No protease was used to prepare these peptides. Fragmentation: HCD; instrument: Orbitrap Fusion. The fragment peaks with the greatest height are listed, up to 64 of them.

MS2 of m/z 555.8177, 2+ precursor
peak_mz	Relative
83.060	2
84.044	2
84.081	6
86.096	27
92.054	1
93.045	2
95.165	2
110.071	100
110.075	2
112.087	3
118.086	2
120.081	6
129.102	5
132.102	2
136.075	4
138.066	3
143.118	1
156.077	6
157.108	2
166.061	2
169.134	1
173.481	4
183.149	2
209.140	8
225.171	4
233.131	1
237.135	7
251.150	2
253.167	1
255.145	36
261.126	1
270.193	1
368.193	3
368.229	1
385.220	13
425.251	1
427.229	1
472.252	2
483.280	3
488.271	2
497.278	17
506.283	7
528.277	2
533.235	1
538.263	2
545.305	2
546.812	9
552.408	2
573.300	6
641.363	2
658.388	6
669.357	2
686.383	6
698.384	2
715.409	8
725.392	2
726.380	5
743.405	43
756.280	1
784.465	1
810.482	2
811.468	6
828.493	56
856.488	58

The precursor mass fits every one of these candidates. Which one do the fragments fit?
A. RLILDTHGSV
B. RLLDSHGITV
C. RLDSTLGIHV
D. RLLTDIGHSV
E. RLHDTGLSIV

The answer is C. Matched b and y ions per candidate: 4 for A, 3 for B, 12 for C, 3 for D and 3 for E.

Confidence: 99%
Assignments: immonium L/I = 86.096; immonium H = 110.071; immonium R-NH3 = 112.087; y1+ = 118.086; y2-H2O+ = 237.135; internal IH = 251.150; b2-NH3+ = 253.167; y2+ = 255.145; b2+ = 270.193; b3-NH3+ = 368.193; y3+ = 368.229; b3+ = 385.220; y4+ = 425.251; b4+ = 472.252; b9-H2O++ = 488.271; b9++ = 497.278; a5+ = 545.305; precursor-H2O++ = 546.812; b5+ = 573.300; a6+ = 658.388; b6-NH3+ = 669.357; b6+ = 686.383; a7+ = 715.409; b7-H2O+ = 725.392; b7-NH3+ = 726.380; b7+ = 743.405; a8+ = 828.493; b8+ = 856.488